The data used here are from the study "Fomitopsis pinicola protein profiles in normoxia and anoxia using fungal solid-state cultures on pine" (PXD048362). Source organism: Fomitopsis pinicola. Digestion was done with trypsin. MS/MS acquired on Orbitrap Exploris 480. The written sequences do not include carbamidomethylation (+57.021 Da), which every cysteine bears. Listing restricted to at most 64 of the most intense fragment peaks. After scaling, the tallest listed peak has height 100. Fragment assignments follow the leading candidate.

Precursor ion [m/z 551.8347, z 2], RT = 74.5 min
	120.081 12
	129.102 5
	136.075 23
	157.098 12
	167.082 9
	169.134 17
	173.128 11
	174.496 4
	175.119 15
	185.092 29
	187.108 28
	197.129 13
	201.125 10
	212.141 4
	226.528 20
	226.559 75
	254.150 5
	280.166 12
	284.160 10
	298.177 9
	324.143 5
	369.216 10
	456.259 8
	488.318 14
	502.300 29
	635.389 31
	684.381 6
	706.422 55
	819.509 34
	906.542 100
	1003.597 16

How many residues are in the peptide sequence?
Length: 10 residues.

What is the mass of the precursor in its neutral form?
Neutral mass: 1101.655 Da; formula: (m/z − 1.00728) × 2.

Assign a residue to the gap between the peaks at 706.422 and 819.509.
Peak-to-peak difference 113.087; matches leucine or isoleucine (L/I), residue mass 113.084.

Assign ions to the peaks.
Imm-F 120.081
internal-PS-CO 157.098
internal-PS-H2O 167.082
a2 169.134
internal-SL-CO 173.128
y1 175.119
internal-PS 185.092
b2 197.129
internal-SL 201.125
internal-PSL-H2O 280.166
b3 284.160
internal-PSL 298.177
internal-PSLA 369.216
y4 488.318
y9^2 502.300
y5 635.389
y6 706.422
y7 819.509
y8 906.542
y9 1003.597

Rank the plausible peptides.
VPSLAFTVLR (99%)

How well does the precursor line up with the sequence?
Error +0.2 ppm vs. calculated m/z 551.8346.

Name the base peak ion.
m/z 906.542 is labelled y8, which refers to the last 8 residues (SLAFTVLR), charge 1+.

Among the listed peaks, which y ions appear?
y1, y4, y5, y6, y7, y8 and y9.

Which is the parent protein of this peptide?
Peptidase M20 dimerisation domain-containing protein (FOMPIDRAFT_1029237, S8EDK5, Fomitopsis schrenkii), residues 283 to 292.